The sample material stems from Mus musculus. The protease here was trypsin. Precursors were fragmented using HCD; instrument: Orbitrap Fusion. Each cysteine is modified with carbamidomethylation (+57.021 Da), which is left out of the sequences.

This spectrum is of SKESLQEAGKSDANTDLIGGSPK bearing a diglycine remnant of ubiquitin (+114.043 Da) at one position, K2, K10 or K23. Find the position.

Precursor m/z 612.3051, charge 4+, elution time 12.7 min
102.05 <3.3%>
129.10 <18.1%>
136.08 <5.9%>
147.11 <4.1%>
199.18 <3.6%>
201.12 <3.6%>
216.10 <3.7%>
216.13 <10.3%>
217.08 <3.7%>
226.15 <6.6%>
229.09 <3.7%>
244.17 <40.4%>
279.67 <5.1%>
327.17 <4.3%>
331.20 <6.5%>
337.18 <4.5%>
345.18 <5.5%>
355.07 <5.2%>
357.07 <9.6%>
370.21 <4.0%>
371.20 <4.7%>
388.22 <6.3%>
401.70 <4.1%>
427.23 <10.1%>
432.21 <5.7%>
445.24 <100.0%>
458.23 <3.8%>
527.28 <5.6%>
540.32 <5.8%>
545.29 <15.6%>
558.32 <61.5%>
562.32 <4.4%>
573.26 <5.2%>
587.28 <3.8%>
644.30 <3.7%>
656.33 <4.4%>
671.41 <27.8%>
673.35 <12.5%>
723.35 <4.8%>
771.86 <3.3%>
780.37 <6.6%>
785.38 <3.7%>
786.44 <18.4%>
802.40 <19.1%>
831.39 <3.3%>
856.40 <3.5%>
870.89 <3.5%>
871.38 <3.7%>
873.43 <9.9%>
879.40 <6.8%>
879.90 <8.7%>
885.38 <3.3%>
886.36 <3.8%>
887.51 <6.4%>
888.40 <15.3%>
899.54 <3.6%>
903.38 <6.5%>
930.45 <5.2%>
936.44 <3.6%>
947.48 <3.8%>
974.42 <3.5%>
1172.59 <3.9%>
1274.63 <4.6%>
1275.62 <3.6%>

Fits K10, not K2: b5 at 545.29, b6 at 673.35 and b7 at 802.40. It is K10, and not K23, that fits y2 at 244.17, y6 at 558.32 and y7 at 671.41. Site: K10. Peptide: SKESLQEAGK(+114.04)SDANTDLIGGSPK.

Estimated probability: 99%
Identified fragments: 102.05 [immonium E]; 129.10 [y1-H2O]; 147.11 [y1]; 201.12 [SL internal]; 216.10 [NT internal]; 216.13 [b2]; 217.08 [ES internal]; 226.15 [y2-H2O]; 244.17 [y2]; 279.67 [y6 2+]; 327.17 [b3-H2O]; 331.20 [y3]; 337.18 [b6 2+]; 345.18 [b3]; 370.21 [y4-H2O]; 371.20 [AGK(+114.04) internal]; 388.22 [y4]; 401.70 [b7 2+]; 427.23 [y5-H2O]; 432.21 [b4]; 445.24 [y5]; 527.28 [b5-H2O]; 540.32 [y6-H2O]; 545.29 [b5]; 558.32 [y6]; 656.33 [b6-NH3]; 671.41 [y7]; 673.35 [b6]; 723.35 [b13 2+]; 771.86 [b14-NH3 2+]; 780.37 [b14 2+]; 786.44 [y8]; 802.40 [b7]; 856.40 [b8-NH3]; 873.43 [b8]; 879.40 [b16-H2O 2+]; 879.90 [b16-NH3 2+]; 888.40 [b16 2+]; 930.45 [b9]; 1172.59 [b10]; 1274.63 [y13]